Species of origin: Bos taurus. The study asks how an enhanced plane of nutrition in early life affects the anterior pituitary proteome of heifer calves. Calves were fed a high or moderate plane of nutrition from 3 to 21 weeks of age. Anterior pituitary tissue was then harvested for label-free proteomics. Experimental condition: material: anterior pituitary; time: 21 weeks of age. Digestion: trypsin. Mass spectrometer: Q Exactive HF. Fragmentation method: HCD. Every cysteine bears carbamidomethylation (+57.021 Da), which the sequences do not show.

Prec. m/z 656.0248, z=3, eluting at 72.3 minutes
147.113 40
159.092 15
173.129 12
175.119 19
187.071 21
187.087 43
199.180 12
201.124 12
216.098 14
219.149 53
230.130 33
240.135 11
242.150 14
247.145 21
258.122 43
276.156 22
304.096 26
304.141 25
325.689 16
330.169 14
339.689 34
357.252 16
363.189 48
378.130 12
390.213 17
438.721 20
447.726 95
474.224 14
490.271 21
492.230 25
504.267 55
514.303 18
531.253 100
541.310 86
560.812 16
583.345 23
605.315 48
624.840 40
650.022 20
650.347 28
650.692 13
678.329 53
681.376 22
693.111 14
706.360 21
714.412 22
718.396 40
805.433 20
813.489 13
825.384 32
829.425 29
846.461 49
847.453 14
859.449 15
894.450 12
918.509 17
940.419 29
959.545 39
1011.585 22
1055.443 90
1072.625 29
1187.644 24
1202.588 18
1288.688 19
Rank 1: RLEAAHTDLLQLLESEK
Match probability: 99%
Modified residues: none
Molecular formula: C85H144N24O29
Theoretical neutral mass: 1965.0531 Da
Matched intensity: 48%
Bond coverage: 12 of 16
Protein match: Tubulin-specific chaperone A (TBCA, P48427)
Organism: Bos taurus
Observed mass: 1965.053 Da
Residues whose order the peaks leave open: R1-A5
Peaks accounted for: 147.11: y1, 242.15: LQ internal, 276.16: y2, 330.17: TDL internal, 339.69: b6²⁺, 363.19: y3, 390.21: b7²⁺, 438.72: b8-H2O²⁺, 447.73: b8²⁺, 474.22: y4-H2O, 492.23: y4, 504.27: b9²⁺, 541.31: b5, 560.81: b10²⁺, 605.32: y5, 624.84: b11²⁺, 650.02: parent-H2O³⁺, 650.35: parent-NH3³⁺, 681.38: b12²⁺, 718.40: y6, 829.43: y7-NH3, 846.46: y7, 894.45: b8, 959.55: y8, 1072.63: y9, 1187.64: y10, 1288.69: y11
Looks chimeric with: AWDDFFPGSDR, charge 2, m/z 656.78; its peaks: 175.12: y1, 258.12: b2, 531.25: y5, 825.38: y7, 940.42: y8, 1055.44: y9